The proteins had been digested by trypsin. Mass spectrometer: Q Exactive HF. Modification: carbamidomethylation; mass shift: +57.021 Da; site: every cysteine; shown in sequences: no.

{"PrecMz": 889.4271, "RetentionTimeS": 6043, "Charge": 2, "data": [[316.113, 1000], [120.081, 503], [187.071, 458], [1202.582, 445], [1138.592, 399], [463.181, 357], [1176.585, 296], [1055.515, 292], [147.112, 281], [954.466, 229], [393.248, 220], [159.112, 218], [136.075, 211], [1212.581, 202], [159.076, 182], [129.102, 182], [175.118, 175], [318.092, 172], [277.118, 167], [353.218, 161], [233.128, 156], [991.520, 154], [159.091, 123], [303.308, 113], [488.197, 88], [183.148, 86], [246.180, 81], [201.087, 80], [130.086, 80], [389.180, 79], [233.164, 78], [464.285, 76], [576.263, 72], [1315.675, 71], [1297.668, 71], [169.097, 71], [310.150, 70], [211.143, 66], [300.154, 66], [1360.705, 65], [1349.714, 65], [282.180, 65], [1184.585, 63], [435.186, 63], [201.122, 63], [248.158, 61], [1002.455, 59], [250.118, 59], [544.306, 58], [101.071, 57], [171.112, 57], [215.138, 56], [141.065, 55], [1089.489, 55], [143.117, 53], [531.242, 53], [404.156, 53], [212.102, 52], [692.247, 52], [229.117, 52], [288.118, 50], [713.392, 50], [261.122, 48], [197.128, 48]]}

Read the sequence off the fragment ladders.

Precursor m/z 889.4271, charge 2+, neutral mass 1776.840 Da.

The y-ion series, read from the C-terminus, with a start of 19.018 (water plus a proton):
y1 147.112: +128.094 = K
y2 246.180: +99.068 = V
y3 393.248: +147.068 = F
y4 464.285: +71.037 = A
y ion 954.466: +490.181 = an unresolved gap
y ion 1055.515: +101.049 = T
y ion 1202.582: +147.067 = F
y ion 1315.675: +113.093 = L/I
From the last y ion to the whole peptide (MH+): 462.17 = an unresolved gap

From the N-terminus, the b series, with one proton (1.007) as its origin:
b ion 187.071: +186.064 = perhaps W, or A + D, or E + G (order unknown)
b ion 316.113: +129.042 = E
b ion 463.181: +147.068 = F
b ion 576.263: +113.082 = L/I

Reading, N- to C-terminus: {186.064}EFLFT{490.181}AFVK (unresolved stretches are given as masses). Read L as L or I.

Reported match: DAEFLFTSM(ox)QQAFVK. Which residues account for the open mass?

The gap of 186.064 is DA, calculated 186.064.
The gap of 490.181 is SM(ox)QQ, calculated 490.185.
Calculated mass 1776.839 Da; observed 1776.840 Da.

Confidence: very strong, 99%
Peak labels:
101.071	immonium Q
120.081	immonium F
129.102	y(1)-H2O
130.086	y(1)-NH3
147.112	y(1)
159.076	a(2)
187.071	b(2)
201.087	internal-AE
246.180	y(2)
277.118	internal-EF
288.118	a(3)
316.113	b(3)
393.248	y(3)
404.156	internal-M(ox)QQ
435.186	a(4)
463.181	b(4)
464.285	y(4)
576.263	b(5)
954.466	y(8)
991.520	y(9)-CH4SO
1055.515	y(9)
1138.592	y(10)-CH4SO
1202.582	y(10)
1315.675	y(11)